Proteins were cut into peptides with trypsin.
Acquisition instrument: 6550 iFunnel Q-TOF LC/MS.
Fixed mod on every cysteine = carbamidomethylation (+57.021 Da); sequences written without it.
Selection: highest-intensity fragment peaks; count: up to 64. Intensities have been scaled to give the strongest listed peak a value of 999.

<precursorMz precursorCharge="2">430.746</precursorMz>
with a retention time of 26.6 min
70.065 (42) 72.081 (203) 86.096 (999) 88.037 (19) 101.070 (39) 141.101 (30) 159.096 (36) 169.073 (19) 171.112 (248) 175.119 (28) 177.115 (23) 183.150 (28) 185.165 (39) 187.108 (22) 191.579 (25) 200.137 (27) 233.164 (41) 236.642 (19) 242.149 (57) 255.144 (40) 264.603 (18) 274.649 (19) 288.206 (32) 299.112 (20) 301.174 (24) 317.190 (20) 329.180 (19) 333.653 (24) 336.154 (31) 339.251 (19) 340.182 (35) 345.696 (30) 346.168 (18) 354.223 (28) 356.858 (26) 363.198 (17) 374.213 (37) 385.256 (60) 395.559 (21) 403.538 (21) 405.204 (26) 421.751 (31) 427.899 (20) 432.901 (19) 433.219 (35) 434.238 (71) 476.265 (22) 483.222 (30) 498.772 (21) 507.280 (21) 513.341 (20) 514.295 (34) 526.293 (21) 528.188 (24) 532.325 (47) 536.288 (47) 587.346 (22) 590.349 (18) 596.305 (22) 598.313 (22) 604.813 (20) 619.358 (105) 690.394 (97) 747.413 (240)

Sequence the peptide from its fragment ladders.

Precursor record: m/z 430.746 | charge 2+ | neutral mass 859.477 Da.

The y-ion series, read from the C-terminus, with a start of 19.018 (water plus a proton):
y1 175.119: +156.101 = R
y3 385.256: +210.137 = a gap, perhaps L/I + P
y4 532.325: +147.069 = F
y5 619.358: +87.033 = S
y6 690.394: +71.036 = A
y7 747.413: +57.019 = G
Delta mass, final y ion to intact peptide (MH+): 113.07 = L/I

For the b series, read from the N-terminus and start from a proton (1.007):
b2 171.112: +170.105 = a gap, perhaps A + V, or G + L/I
b3 242.149: +71.037 = A
b4 329.180: +87.031 = S

The steps fix LGASF[210.137 Da]R, where a mass stands for residues that they leave open. L is written for L/I.

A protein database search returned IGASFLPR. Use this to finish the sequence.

- LP: calculated 210.137, observed 210.137
Calculated mass 859.492 Da; observed 859.477 Da.

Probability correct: 90%
Identified fragments:
Imm-L/I: 86.096
b(2)+: 171.112
y(7)+: 747.413
y(5)+: 619.358
y(6)+: 690.394
y(3)+: 385.256
b(3)+: 242.149
y(4)+: 532.325
Imm-P: 70.065
y(2)-NH3+: 255.144
y(7)++: 374.213
p-H2O++: 421.751
y(6)++: 345.696
y(1)+: 175.119
y(5)-H2O++: 301.174
b(4)+: 329.180